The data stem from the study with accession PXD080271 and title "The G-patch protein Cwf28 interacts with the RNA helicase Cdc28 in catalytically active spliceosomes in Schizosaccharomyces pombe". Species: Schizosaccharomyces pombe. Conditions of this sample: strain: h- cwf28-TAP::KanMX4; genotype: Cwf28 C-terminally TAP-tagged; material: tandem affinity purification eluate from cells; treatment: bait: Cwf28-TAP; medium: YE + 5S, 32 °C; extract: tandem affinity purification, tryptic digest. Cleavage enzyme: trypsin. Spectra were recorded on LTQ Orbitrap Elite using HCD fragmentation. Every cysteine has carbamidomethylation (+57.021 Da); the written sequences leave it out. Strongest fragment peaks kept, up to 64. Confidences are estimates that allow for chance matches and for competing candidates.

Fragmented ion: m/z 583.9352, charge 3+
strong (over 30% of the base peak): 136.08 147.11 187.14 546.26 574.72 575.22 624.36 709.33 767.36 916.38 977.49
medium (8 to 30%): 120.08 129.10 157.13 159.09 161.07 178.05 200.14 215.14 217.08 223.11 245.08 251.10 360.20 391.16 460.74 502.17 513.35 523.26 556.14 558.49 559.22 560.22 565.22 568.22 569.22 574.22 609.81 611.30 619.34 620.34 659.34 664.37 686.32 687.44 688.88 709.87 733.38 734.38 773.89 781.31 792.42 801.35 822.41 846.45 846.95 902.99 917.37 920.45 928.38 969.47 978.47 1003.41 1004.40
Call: NLTCYEFLYNQER [0.90]
Monoisotopic mass: 1748.7828 Da | Backbone bonds with an ion: 4 of 12 | From protein: Pre-mRNA-splicing factor cdc5 (cdc5, P39964) | Order not fixed by the main ion series: N1-E6, N10-R13
Ion assignments: 136.08 is immonium Y | 709.33 is y5 | 546.26 is y4 | 822.41 is y6 | 120.08 is immonium F | 781.31 is b6 | 200.14 is a2 | 969.47 is y7 | 928.38 is b7